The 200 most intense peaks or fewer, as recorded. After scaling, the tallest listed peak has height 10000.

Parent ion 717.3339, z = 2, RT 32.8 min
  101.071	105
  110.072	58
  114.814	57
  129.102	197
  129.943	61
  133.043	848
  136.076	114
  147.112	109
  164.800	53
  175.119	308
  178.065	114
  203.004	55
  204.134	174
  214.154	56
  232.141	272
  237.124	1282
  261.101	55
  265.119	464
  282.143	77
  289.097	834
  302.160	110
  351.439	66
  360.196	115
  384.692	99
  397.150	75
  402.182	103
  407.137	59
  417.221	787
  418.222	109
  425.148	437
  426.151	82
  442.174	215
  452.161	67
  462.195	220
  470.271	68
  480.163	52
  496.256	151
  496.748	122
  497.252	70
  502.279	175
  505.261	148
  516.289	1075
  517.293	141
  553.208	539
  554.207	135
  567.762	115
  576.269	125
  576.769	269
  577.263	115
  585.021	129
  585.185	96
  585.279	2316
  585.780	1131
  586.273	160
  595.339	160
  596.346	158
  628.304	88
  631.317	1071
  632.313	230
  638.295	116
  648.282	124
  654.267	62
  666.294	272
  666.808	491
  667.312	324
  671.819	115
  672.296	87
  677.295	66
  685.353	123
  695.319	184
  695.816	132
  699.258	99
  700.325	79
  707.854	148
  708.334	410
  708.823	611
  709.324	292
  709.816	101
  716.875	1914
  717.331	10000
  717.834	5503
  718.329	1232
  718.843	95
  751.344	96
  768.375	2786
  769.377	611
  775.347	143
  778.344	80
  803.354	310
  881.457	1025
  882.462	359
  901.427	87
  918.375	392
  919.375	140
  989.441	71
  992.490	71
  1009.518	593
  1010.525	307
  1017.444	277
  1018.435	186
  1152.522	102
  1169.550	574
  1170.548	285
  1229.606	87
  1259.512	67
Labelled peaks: y1 at 175.119; y2 at 232.141; y3 at 360.196; y4 at 417.221; y5 at 516.289; y6 at 631.317; y7 at 768.375; y7++ at 384.692; y8 at 881.457; y9 at 1009.518; y9++ at 505.261; y10 at 1169.550; y10++ at 585.279; y11++ at 666.808; b2 at 265.119; b3 at 425.148; b4 at 553.208; b5 at 666.294; b6 at 803.354; b6++ at 402.182; b7 at 918.375; b8 at 1017.444; y7-NH3 at 751.344; y9-NH3 at 992.490; y9-H2O++ at 496.256; y9-NH3++ at 496.748; y10-NH3 at 1152.522; y10-H2O++ at 576.269; y10-NH3++ at 576.769; b3-H2O at 407.137; b5-H2O at 648.282; a2 at 237.124; a3 at 397.150; a5 at 638.295; prec-H2O++ at 708.334; prec-NH3++ at 708.823; prec++ at 717.331; internal C[Carbamidomethyl]Q-CO at 261.101; internal C[Carbamidomethyl]Q at 289.097; internal YC[Carbamidomethyl]Q at 452.161; Q immonium at 101.071; H immonium at 110.072; C(cam) immonium at 133.043; Y immonium at 136.076; y4 isotope at 418.222; b3 isotope at 426.151; y9-NH3++ isotope at 497.252; y5 isotope at 517.293; b4 isotope at 554.207; y10++ isotope at 585.780; y11++ isotope at 667.312; prec-NH3++ isotope at 709.324; prec++ isotope at 717.834; y7 isotope at 769.377; y8 isotope at 882.462; b7 isotope at 919.375; y9 isotope at 1010.525; y10 isotope at 1170.548
Peptide matches:
  TYC[Carbamidomethyl]QIHDVGQGR: almost certain, 99%
PTMs: carbamidomethylation on C3
Theoretical neutral mass: 1432.6517 Da
Error: +1.0 ppm
Matched intensity: 83%
Cleavages seen: 11 of 11
Neutral mass: 1432.653 Da
Order not fixed by the main ion series: none

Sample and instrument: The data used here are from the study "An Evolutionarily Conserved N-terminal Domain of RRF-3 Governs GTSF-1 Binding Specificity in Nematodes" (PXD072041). The study covers Caenorhabditis briggsae and Pristionchus pacificus. Sample conditions: material: whole animals (gravid adults); genotype: wild type; treatment: IgG control (rabbit IgG); time: adult; extract: immunoprecipitation. The sample was digested using trypsin. Instrument and fragmentation method: Q Exactive Plus, HCD.